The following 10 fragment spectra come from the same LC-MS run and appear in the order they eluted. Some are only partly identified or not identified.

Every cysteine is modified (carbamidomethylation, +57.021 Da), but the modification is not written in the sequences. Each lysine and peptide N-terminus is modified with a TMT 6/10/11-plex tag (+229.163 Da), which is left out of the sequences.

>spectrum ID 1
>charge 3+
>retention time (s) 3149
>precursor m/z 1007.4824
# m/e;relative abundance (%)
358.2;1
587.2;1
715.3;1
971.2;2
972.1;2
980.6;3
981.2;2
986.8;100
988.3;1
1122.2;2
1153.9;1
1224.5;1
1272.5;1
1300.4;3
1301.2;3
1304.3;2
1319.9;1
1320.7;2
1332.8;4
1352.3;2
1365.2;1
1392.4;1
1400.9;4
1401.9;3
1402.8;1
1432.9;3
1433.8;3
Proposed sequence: unknown

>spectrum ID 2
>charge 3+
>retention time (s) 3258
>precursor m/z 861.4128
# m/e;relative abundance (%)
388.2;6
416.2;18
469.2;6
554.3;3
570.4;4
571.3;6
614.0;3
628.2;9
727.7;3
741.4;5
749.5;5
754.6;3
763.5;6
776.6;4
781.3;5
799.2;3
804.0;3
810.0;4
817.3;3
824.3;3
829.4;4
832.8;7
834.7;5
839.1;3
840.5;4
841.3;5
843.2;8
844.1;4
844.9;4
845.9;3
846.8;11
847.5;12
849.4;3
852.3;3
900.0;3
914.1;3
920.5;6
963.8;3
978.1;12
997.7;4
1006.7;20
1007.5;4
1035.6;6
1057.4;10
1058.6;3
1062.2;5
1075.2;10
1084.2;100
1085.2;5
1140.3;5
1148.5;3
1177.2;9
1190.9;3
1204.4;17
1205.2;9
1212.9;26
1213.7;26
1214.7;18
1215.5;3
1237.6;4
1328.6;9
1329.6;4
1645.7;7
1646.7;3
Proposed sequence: GEPGPGGRP[+15.9949]GFP[+15.9949]GTP[+15.9949]GMQGPP[+15.9949]GER
Reliability: doubtful, 35%
Next best: GEPGPGGRP[+15.9949]GFP[+15.9949]GTPGM[+15.9949]QGPP[+15.9949]GER, doubtful, 30%
Localization is not certain.
Annotation for the leading candidate:
- 388.2: a2
- 416.2: b2
- 469.2: b8++
- 570.4: b4
- 571.3: y5
- 628.2: y6
- 781.3: b7
- 914.1: b17++
- 920.5: b8-NH3
- 978.1: b18++
- 1006.7: b19++
- 1035.6: y21++
- 1057.4: y10
- 1058.6: y10 13C
- 1075.2: y22-H2O++
- 1084.2: y22++
- 1148.5: y23++
- 1204.4: b23++
- 1237.6: b11-NH3
- 1328.6: y13
- 1329.6: y13 13C
- 1645.7: y16
- 1646.7: y16 13C

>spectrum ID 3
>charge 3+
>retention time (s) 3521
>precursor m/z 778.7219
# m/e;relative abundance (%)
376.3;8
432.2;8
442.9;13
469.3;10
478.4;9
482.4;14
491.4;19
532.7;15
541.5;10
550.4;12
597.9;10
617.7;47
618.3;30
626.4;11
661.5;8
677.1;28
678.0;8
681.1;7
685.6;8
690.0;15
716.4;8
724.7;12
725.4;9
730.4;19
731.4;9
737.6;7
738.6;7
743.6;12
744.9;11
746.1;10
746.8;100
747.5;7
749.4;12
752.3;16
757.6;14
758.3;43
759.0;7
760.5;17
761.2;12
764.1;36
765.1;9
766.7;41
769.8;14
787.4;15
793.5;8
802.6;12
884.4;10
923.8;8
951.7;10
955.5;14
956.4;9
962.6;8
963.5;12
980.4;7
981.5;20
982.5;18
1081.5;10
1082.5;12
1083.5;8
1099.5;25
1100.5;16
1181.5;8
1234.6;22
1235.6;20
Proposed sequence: GSP[+15.9949]GADGPAGSPGTPGPQGIAGQR
Reliability: doubtful, 35%
Annotation:
- 618.3: y13++ or b13-H2O++
- 730.4: b6
- 731.4: b6 13C
- 787.4: b7
- 884.4: b8
- 955.5: b9
- 956.4: b9 13C
- 962.6: y10-H2O
- 963.5: y10-NH3
- 980.4: y10
- 1081.5: y11 or b11-H2O
- 1099.5: b11
- 1100.5: b11 13C

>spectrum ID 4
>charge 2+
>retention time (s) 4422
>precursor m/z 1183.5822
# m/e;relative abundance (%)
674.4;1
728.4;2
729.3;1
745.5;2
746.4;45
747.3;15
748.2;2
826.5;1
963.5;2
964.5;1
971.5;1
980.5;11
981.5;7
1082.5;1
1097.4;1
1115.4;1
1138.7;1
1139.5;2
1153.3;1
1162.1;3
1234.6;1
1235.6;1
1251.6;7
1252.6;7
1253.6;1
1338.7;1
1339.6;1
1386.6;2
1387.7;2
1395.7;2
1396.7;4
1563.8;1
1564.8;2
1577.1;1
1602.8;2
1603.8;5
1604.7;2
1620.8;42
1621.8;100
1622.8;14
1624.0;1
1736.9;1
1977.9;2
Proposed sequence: GSP[+15.9949]GADGP[+15.9949]AGSP[+15.9949]GTPGPQGIAGQR
Reliability: doubtful, 35%
Annotation:
- 826.5: y8
- 980.5: y10
- 981.5: y10 13C
- 1251.6: y13
- 1386.6: b14
- 1395.7: y15

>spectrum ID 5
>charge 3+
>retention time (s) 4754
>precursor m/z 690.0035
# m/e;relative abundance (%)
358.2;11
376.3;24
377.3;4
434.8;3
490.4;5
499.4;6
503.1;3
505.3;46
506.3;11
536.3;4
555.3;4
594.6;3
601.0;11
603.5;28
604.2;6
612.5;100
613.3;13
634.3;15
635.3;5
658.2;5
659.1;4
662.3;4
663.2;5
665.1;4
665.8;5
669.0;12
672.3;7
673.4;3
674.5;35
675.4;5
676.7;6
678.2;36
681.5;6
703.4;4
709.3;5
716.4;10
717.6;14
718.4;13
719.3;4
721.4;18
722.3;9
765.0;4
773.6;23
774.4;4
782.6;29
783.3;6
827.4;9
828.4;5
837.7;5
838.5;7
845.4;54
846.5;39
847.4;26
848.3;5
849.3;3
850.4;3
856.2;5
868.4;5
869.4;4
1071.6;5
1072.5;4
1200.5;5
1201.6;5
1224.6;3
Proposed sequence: QPW[+3.9949]AEPEEM[+15.9949]SEEK
Reliability: fairly confident, 85%
Residues whose order the peaks leave open: P2-A4, P6-E7
Annotation:
- 358.2: b1
- 376.3: y1
- 377.3: y1 13C
- 434.8: y5++
- 499.4: y6++
- 505.3: y2
- 506.3: y2 13C
- 536.3: b7++
- 601.0: b8++
- 612.5: y8++
- 634.3: y3
- 635.3: y3 13C
- 674.5: b9++
- 676.7: y9++
- 716.4: b4
- 717.6: b10++
- 721.4: y4
- 722.3: y4 13C
- 773.6: b11-H2O++
- 782.6: b11++
- 827.4: b5-H2O
- 845.4: b5
- 868.4: y5
- 1071.6: b7
- 1200.5: b8
- 1201.6: b8 13C

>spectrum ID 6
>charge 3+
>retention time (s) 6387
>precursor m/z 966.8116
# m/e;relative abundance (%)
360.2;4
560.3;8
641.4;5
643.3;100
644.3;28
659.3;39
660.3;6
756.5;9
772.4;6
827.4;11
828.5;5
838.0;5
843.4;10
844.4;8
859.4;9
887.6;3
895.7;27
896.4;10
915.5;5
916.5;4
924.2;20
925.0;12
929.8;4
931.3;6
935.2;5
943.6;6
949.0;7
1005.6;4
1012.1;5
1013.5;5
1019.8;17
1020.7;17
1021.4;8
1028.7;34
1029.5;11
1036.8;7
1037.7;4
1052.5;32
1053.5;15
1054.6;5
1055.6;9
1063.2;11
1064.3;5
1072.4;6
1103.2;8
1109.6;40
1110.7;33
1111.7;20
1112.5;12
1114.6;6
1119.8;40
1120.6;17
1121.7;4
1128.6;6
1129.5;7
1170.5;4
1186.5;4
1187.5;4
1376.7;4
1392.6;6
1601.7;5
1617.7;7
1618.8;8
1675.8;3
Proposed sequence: GDTGPP[+15.9949]GPQGPP[+15.9949]GPQGPNGLSIP[+15.9949]GEQGR
Reliability: doubtful, 30%
Next best: GDTGPP[+15.9949]GPQGPP[+15.9949]GP[+15.9949]QGPNGLSIPGEQGR, doubtful, 5%
Localization is not certain.
Annotation for the leading candidate:
- 360.2: y3
- 560.3: b4
- 659.3: y6
- 660.3: y6 13C
- 772.4: y7
- 827.4: b7
- 828.5: b7 13C
- 838.0: y17-H2O++
- 859.4: y8
- 895.7: y18++
- 896.4: a8
- 924.2: y19++
- 1029.5: y10
- 1036.8: y21++
- 1052.5: b9
- 1053.5: b9 13C
- 1109.6: b10
- 1110.7: b10 13C
- 1120.6: b22++
- 1170.5: y24++
- 1376.7: b13
- 1601.7: b15
- 1675.8: y17-NH3

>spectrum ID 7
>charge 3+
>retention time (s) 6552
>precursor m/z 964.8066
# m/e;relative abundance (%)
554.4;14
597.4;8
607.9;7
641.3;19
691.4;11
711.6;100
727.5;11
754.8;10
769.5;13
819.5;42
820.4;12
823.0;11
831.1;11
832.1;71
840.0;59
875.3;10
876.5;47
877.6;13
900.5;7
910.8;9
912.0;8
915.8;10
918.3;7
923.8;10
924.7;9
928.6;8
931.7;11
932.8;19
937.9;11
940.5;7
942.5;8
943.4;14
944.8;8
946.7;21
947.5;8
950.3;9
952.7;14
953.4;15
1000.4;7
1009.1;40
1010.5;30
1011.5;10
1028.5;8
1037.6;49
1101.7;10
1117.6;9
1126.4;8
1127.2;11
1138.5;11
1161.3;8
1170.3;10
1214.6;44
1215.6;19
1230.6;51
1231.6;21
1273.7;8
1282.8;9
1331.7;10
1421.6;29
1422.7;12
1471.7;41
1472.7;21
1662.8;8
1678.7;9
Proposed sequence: GFSGLQGPPGSP[+15.9949]GSPGEQGPSGASGPAGPR
Reliability: doubtful, 30%
Next best: GFSGLQGPP[+15.9949]GSPGSPGEQGPSGASGPAGPR, doubtful, 5%
Localization is not certain.
Annotation for the leading candidate:
- 554.4: y6
- 607.9: b11++
- 641.3: y7
- 691.4: b5
- 711.6: y16++
- 754.8: y17++
- 769.5: y9
- 819.5: b6
- 820.4: b6 13C
- 831.1: y19-H2O++
- 840.0: y19++
- 876.5: b7
- 877.6: b7 13C
- 953.4: y11
- 1009.1: y23++
- 1010.5: y12
- 1011.5: y12 13C
- 1028.5: y24-H2O++
- 1037.6: y24++
- 1101.7: y25++
- 1117.6: b23-H2O++
- 1126.4: b23++
- 1138.5: y13
- 1170.3: b24++
- 1214.6: b11
- 1215.6: b11 13C
- 1273.7: b27-H2O++
- 1282.8: b27++
- 1421.6: y16
- 1422.7: y16 13C
- 1471.7: b14
- 1472.7: b14 13C
- 1678.7: y19

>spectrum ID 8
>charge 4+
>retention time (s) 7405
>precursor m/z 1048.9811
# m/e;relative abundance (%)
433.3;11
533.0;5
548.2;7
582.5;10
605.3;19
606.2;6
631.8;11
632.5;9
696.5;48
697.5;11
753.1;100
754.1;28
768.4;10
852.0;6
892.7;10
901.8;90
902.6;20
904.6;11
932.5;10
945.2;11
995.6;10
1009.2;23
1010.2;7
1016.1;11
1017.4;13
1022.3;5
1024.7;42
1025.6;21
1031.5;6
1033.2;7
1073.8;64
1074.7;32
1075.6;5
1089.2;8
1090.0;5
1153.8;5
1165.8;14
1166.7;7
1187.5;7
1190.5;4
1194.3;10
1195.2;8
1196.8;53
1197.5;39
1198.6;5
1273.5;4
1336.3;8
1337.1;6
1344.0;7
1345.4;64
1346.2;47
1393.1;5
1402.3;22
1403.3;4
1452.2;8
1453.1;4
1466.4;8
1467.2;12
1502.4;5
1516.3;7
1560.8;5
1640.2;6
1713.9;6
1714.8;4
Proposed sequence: RCSETGGSVVELPTVSQEPSGPSDSETDCM[+15.9949]YGN[+0.9840]GK
Reliability: fairly confident, 95%
Residues whose order the peaks leave open: R1-S8, P13-T14, P19-S20, P22-D24, S25-T27, D28-M30, G34-K35
Annotation:
- 433.3: y2
- 533.0: b8++
- 548.2: y3
- 582.5: b9++
- 605.3: y4
- 606.2: y4 13C
- 631.8: b10++
- 696.5: b11++
- 753.1: b12++
- 768.4: y5
- 852.0: b14++
- 901.8: b15++
- 932.5: y15++
- 945.2: b16++
- 1009.2: b17++
- 1024.7: y17++
- 1073.8: b18++
- 1089.2: y18++
- 1165.8: b20++
- 1187.5: y20-H2O++
- 1190.5: y8
- 1194.3: b21++
- 1196.8: y20++
- 1273.5: y9-H2O
- 1336.3: y23-H2O++
- 1344.0: b24++
- 1345.4: y23++
- 1466.4: y25++
- 1502.4: b27++

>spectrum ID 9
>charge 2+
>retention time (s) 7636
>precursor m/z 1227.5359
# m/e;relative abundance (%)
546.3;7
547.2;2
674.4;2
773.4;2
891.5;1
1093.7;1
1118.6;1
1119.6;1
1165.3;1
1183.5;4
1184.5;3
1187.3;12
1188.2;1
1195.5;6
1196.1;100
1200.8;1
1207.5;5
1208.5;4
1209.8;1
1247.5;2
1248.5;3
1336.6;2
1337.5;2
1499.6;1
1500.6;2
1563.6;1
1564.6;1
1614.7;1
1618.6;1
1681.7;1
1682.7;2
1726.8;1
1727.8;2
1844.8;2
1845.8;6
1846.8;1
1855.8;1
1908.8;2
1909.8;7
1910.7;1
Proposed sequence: NSDGAVTW[+31.9898]DEYNIQM[+15.9949]YDR
Reliability: tentative, 40%
Annotation:
- 546.3: b3
- 547.2: b3 13C
- 773.4: b6
- 1207.5: b9
- 1208.5: b9 13C
- 1247.5: y9
- 1336.6: b10
- 1499.6: b11
- 1908.8: y15

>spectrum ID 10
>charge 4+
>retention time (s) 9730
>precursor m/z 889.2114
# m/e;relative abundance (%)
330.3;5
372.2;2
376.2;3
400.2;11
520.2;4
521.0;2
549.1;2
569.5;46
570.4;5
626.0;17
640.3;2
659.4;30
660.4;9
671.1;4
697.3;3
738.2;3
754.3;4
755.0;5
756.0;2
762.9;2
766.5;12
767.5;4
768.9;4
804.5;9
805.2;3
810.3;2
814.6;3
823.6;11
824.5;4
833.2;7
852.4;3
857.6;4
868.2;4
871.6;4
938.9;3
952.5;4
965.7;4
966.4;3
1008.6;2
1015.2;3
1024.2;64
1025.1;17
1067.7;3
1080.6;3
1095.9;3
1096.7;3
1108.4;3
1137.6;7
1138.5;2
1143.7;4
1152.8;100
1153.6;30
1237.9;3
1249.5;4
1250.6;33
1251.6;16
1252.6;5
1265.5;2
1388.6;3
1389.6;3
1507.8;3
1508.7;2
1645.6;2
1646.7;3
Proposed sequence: GIP[+15.9949]GPVGEQGLP[+15.9949]GSP[+15.9949]GPDGPP[+15.9949]GPM[+15.9949]GPP[+15.9949]GLP[+15.9949]GLK
Reliability: leaning, 65%
Annotation:
- 330.3: y4++
- 372.2: a2
- 376.2: y1
- 400.2: b2
- 569.5: b10++
- 626.0: b11++
- 659.4: y4
- 660.4: y4 13C
- 766.5: b6
- 767.5: b6 13C
- 804.5: y14++
- 823.6: b7
- 824.5: b7 13C
- 952.5: b8
- 1024.2: y19++
- 1067.7: y20++
- 1080.6: b9
- 1096.7: y9
- 1137.6: b10
- 1138.5: b10 13C
- 1152.8: y22++
- 1237.9: y24++
- 1250.6: b11
- 1251.6: b11 13C
- 1507.8: b14
- 1508.7: b14 13C

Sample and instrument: Sample from Mus musculus. Whole eyes minus lens; reduction, alkylation, ethanol-chloroform precipitation, trypsin digestion, TMT11 labelling, pooled, high-pH reversed-phase fractionation into 12 fractions, SPS-MS3 on Orbitrap Fusion Lumos. Protein digestion was performed with trypsin. The instrument was Orbitrap Fusion Lumos, and the fragmentation method was CID. Fragments were measured at unit resolution, so match them within 0.5 m/z.